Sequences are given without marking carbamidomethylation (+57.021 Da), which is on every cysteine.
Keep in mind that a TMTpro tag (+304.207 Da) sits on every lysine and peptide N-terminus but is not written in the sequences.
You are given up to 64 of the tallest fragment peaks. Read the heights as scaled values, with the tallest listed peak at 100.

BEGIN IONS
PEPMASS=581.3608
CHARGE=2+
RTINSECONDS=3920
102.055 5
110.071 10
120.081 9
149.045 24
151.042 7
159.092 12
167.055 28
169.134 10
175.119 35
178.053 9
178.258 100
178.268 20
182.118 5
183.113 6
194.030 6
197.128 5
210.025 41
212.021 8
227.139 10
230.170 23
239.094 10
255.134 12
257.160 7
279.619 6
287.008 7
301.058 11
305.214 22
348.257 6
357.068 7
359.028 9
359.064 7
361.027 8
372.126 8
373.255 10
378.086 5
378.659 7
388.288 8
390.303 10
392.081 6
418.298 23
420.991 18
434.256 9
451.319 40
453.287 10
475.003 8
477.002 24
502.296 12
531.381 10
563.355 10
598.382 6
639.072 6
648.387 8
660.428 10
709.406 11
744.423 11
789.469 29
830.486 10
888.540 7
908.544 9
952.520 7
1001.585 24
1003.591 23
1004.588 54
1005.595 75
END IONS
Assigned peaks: 175.12 is y1 +R, 373.26 is y3 +VV, 502.30 is y4 +E, 744.42 is y6 +LE, 418.30 is b1 +I, 531.38 is b2 +L, 660.43 is b3 +E, 789.47 is b4 +E, 888.54 is b5 +V, 257.16 is y2-NH3, 390.30 is a1, 102.06 is imm. E, 305.21 is tag ion
Ranking:
  ILEEVVR	98%
Modifications: only the fixed ones; Precursor mass error: -1.6 ppm; Explained intensity: 19%; Cleavages seen: 6 of 6; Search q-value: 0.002; Neutral mass: 1160.707 Da

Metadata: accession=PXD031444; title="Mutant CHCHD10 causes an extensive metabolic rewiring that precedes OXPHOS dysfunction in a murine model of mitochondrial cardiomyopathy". The biological source of the sample is Mus musculus. Proteins were proteolysed with trypsin. Which instrument and fragmentation? Orbitrap Fusion Lumos and HCD.